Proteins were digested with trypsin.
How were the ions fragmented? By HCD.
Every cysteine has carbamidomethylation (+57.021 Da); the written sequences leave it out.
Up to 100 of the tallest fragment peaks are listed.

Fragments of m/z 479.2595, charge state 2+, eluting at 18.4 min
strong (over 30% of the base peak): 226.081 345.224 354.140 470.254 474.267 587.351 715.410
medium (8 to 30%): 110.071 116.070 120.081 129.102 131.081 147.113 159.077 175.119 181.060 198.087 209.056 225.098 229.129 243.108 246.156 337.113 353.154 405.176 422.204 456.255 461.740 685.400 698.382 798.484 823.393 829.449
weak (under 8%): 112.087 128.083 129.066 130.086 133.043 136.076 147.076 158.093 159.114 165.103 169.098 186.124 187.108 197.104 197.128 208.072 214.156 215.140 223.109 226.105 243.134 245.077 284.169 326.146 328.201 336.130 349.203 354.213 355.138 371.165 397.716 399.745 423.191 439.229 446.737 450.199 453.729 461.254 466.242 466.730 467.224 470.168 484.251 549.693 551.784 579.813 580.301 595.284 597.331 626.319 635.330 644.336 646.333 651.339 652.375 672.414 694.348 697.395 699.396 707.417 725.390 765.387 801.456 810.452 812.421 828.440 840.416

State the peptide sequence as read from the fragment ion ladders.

The 2+ precursor ion, m/z 479.2595, has neutral mass 956.504 Da.

y ladder as read from the C-terminus, with water plus a proton (19.018) as the base:
y1 175.119: +156.101 = R
y2 246.156: +71.037 = A
y3 345.224: +99.068 = V
y4 474.267: +129.043 = E
y5 587.351: +113.084 = L/I
y6 715.410: +128.059 = Q
y7 829.449: +114.039 = N
MH+ - last y ion: 128.06 = Q

For the b series, read from the N-terminus and start from a proton (1.007):
b2 243.108: +242.101 = perhaps N + Q (order unknown)
b3 371.165: +128.057 = Q
b4 484.251: +113.086 = L/I

The match is QNQIEVAR (calculated mass 956.504 Da). The ladders do not distinguish L from I.

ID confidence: almost certain
Interpreted peaks:
y1: 175.12
y2: 246.16
y3: 345.22
y4: 474.27
y5: 587.35
y6: 715.41
y7: 829.45
b2: 243.11
b3: 371.17
b4: 484.25
y1-NH3: 158.09
y2-NH3: 229.13
y3-NH3: 328.20
y4-H2O: 456.26
y6-H2O: 697.40
y6-NH3: 698.38
y6-H2O^2: 349.20
y7-NH3: 812.42
b2-H2O: 225.10
b2-NH3: 226.08
b3-H2O: 353.15
b3-NH3: 354.14
b4-H2O: 466.24
b4-NH3: 467.22
b5-H2O: 595.28
b6-H2O: 694.35
b7-H2O: 765.39
p-H2O^2: 470.25
int. IE-CO: 215.14
int. IE: 243.13
imm(R-NH3): 112.09